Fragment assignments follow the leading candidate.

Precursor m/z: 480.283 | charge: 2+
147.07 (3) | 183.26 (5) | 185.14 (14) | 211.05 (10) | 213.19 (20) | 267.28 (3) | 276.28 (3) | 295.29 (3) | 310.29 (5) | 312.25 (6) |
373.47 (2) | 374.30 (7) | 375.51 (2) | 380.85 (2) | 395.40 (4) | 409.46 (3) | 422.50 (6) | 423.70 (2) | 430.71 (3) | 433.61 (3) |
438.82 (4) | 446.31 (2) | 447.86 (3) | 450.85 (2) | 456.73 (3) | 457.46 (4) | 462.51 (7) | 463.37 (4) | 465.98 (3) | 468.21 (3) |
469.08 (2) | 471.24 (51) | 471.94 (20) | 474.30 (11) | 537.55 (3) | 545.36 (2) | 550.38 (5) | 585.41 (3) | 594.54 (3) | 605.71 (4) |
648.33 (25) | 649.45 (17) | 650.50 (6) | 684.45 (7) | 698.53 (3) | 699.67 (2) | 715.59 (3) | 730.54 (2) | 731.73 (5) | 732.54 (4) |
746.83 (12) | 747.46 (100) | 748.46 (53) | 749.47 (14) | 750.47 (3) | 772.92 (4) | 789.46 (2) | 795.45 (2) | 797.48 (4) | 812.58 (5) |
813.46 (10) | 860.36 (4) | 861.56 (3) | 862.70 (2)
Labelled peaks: y1 +K = 147.07, y2 +E = 276.28, y5 +C[Carbamidomethyl]LV = 648.33, y6 +V = 747.46, b2 +VL = 213.19, b3 +V = 312.25, b5 +C[Carbamidomethyl]L = 585.41, b6 +V = 684.45, b7 +E = 813.46, b7-H2O = 795.45, a2 = 185.14, parent-H2O 2+ = 471.24, y6 isotope = 748.46
Interpretation: VLVC[Carbamidomethyl]LVEK
Assignment confidence: 99%
Modified residues: carbamidomethylation on C4
Calculated mass: 958.5521 Da
Intensity explained: 55%
Bonds covered: 5 of 7
Measured neutral mass: 958.551 Da
Order not fixed by the main ion series: V1-L2, C4-L5

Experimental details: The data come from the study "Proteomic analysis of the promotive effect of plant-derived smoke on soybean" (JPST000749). The sample: organism: Glycine max (soybean). enzyme=trypsin. Note that the instrument was LTQ Orbitrap. MS2 resolution: low (0.5 m/z tolerance).